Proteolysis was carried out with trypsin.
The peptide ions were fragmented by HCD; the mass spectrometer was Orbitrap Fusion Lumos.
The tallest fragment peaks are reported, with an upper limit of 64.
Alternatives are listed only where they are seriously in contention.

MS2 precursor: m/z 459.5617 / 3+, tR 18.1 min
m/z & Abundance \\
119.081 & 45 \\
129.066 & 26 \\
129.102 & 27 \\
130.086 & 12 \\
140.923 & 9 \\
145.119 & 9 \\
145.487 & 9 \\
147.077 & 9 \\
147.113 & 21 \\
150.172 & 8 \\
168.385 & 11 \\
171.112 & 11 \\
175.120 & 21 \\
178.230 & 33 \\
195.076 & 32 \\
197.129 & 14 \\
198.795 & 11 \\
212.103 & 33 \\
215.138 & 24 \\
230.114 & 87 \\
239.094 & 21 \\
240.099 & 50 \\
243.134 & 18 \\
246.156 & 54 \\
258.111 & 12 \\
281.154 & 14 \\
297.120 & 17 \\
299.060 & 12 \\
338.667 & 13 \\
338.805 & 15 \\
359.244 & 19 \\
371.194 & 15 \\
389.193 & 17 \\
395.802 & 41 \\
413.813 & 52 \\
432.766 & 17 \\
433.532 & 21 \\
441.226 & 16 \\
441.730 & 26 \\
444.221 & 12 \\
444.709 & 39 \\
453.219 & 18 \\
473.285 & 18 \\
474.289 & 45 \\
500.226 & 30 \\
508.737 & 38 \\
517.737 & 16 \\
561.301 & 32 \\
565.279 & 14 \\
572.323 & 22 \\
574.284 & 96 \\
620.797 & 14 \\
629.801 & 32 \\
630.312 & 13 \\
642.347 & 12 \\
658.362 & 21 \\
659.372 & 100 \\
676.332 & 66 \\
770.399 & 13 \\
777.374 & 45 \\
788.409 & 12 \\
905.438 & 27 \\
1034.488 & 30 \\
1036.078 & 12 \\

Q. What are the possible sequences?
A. TQIEQTN[Deamidated]EERK (0.99)

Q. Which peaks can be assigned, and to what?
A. y1-H2O 129.102, y1-NH3 130.086, y1 147.113, b2-H2O 212.103, b2 230.114, y4²⁺ 281.154, y5²⁺ 338.667, QIE internal 371.194, y6²⁺ 389.193, y7-H2O²⁺ 444.221, y7-NH3²⁺ 444.709, y7²⁺ 453.219, y8-H2O²⁺ 508.737, y8²⁺ 517.737, y4 561.301, y9-H2O²⁺ 565.279, y9²⁺ 574.284, y10-NH3²⁺ 629.801, y5 676.332, y6 777.374, y7 905.438, y8 1034.488